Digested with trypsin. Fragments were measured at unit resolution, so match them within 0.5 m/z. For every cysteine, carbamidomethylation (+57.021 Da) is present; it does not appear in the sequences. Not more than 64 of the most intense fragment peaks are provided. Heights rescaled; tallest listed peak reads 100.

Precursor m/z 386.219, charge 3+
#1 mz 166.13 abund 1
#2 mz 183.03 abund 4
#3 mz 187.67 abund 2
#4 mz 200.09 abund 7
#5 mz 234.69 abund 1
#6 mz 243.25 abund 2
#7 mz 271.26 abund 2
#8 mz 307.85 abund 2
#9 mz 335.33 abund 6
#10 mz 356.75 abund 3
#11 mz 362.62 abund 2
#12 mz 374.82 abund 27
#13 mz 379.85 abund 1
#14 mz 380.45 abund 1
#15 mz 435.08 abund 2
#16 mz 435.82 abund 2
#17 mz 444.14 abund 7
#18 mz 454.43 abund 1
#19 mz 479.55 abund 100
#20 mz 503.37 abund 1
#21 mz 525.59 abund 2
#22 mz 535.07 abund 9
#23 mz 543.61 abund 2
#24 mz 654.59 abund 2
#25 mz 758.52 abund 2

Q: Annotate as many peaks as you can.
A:
y7: 758.52
y8++: 444.14
y9++: 479.55
y10++: 543.61
b2: 200.09
y6-H2O++: 335.33
b2-NH3: 183.03

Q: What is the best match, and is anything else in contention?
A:
- AQAQAAAEKLR [confident]

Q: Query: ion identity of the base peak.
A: m/z 479.55 is due to y9++, that is, the last 9 residues (AQAAAEKLR), charge 2+.